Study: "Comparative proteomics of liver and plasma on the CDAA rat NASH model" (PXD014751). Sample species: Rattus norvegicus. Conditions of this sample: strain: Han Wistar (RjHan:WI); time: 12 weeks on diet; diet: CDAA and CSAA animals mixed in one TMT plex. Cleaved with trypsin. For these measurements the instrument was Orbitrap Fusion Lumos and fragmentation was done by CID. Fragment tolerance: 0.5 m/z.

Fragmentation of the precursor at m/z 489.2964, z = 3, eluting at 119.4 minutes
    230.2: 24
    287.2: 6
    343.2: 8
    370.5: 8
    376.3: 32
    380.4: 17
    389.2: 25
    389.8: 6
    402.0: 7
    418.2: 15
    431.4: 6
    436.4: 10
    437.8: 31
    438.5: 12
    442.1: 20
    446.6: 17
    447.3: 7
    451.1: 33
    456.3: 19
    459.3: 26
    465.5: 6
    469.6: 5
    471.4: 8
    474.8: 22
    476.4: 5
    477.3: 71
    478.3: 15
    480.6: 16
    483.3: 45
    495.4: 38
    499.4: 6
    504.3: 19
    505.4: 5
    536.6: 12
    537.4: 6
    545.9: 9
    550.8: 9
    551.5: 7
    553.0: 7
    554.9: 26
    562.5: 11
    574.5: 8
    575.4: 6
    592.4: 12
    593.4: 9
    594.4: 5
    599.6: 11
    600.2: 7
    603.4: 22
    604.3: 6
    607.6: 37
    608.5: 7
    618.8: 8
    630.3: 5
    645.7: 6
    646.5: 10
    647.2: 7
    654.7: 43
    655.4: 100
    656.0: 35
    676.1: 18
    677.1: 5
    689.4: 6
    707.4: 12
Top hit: (tmt)-LLFRDDTK(tmt) (99%)
Calculated mass: 1464.8706 Da; Matched intensity: 35%; Cleavages seen: 7 of 7
Peak annotations:
376.3	y1
477.3	y2
592.4	y3
707.4	y4
562.5	y7++
343.2	b1
456.3	b2
603.4	b3
380.4	b4++
437.8	b5++
495.4	b6++
545.9	b7++
459.3	y2-H2O
483.3	parent-H2O+++
478.3	y2 iso1
604.3	b3 iso1